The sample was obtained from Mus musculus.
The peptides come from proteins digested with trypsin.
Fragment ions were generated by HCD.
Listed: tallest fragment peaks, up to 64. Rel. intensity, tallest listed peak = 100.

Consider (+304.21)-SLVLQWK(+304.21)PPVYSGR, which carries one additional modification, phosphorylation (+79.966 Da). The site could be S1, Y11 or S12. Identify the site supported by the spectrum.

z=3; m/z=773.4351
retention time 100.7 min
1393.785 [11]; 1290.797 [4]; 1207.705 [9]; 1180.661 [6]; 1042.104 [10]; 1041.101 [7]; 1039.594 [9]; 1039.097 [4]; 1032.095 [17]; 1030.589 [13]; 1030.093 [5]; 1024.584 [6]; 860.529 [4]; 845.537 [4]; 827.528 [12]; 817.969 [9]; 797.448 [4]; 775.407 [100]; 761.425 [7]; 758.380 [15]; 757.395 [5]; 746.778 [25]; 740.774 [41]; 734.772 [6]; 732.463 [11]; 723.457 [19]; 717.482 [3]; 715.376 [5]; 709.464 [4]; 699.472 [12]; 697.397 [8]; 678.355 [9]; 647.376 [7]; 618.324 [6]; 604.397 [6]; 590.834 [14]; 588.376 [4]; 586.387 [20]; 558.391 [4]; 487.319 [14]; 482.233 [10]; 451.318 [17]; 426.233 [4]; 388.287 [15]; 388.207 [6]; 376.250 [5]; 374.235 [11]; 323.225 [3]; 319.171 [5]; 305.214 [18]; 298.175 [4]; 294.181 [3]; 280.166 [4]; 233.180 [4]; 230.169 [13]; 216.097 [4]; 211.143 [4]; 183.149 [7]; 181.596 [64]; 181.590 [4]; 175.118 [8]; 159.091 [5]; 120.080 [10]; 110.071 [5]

Result: site S1, (+304.21)-S(+79.97)LVLQWK(+304.21)PPVYSGR. What is seen for y4 at 482.233, y7 at 775.407 and y9 at 1393.785 fits S1 and does not fit Y11. Ion evidence (y4 at 482.233, y7 at 775.407 and y9 at 1393.785) fits S1, not S12.

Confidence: 0.99
Peaks accounted for: imm W 159.09, y1 175.12, PPV internal 294.18, tag ion 305.21, y3 319.17, y7++ 388.21, y4 482.23, b2-H3PO4 487.32, b3-H3PO4 586.39, y6 678.36, y9++ 697.40, b4-H3PO4 699.47, b7-H3PO4++ 723.46, precursor-H3PO4+++ 740.77, y7-H2O 757.40, y7-NH3 758.38, y10++ 761.43, y7 775.41, b4 797.45, y11++ 817.97, b5-H3PO4 827.53, LQWK(+304.21) internal 860.53, y8 1207.71, y9 1393.79